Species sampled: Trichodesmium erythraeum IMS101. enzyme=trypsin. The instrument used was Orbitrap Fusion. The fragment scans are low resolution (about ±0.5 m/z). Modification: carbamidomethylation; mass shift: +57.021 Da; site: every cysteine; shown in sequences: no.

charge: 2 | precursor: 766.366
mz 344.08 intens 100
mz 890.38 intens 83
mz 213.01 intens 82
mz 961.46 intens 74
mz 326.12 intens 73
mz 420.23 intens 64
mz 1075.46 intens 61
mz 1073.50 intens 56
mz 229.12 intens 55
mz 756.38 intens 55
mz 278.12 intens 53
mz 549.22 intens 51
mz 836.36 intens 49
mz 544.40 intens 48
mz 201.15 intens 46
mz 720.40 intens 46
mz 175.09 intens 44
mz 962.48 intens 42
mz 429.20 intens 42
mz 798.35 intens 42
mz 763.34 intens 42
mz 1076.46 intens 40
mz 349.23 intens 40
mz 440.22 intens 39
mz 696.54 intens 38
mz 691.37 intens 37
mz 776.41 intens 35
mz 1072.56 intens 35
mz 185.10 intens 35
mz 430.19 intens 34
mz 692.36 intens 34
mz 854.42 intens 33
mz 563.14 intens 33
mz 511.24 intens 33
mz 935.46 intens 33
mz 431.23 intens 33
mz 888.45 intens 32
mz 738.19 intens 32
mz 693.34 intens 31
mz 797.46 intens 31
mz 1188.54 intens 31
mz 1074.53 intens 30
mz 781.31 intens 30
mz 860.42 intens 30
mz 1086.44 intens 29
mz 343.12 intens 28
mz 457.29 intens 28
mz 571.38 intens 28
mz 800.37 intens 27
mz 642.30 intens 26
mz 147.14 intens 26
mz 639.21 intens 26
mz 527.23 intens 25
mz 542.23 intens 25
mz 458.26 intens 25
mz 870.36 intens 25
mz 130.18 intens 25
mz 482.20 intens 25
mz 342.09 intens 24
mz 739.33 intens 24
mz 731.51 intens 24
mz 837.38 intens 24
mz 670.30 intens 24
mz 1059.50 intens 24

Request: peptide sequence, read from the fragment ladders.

At charge 2+, a precursor m/z of 766.366 gives a neutral mass of 1530.717 Da.

y series, C-terminal end first, starting from the mass of water plus a proton (19.018):
y1 147.14: +128.12 = K/Q
y2 278.12: +130.98 = M
y3 349.23: +71.11 = A
y4 420.23: +71.00 = A
y5 549.22: +128.99 = E
y7 776.41: +227.19 = a gap, perhaps A + R, or K/Q + V, or L/I + N
y8 890.38: +113.97 = N
y9 961.46: +71.08 = A
y10 1075.46: +114.00 = N
y11 1188.54: +113.08 = L/I
Delta (MH+ - last y): 343.18 = a gap of unknown composition

b series, N-terminal residue first, counted from a proton (1.007):
b2 229.12: +228.11 = a gap, perhaps D + L/I, or E + V, or M + P, or N + N
b3 344.08: +114.96 = D
b4 457.29: +113.21 = L/I
b5 571.38: +114.09 = N
b6 642.30: +70.92 = A
b7 756.38: +114.08 = N
b8 870.36: +113.98 = N

Joining the ladders at b 870.36 and y 549.22: 113.15 = L/I

That gives [228.11 Da]DLNANNLEAAM(K/Q); these steps do not settle the rest. Any L could be I.

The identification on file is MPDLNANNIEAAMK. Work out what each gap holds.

228.11 Da is MP, whose residues add up to 228.093.
Calculated mass 1530.717 Da; observed 1530.717 Da.

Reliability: firm
Interpreted peaks: 147.14 y1 | 278.12 y2 | 349.23 y3 | 420.23 y4 | 549.22 y5 | 776.41 y7 | 890.38 y8 | 961.46 y9 | 1075.46 y10 | 1188.54 y11 | 229.12 b2 | 344.08 b3 | 457.29 b4 | 571.38 b5 | 642.30 b6 | 756.38 b7 | 870.36 b8 | 326.12 b3-H2O | 201.15 a2 | 429.20 a4 | 962.48 y9 isotope | 1076.46 y10 isotope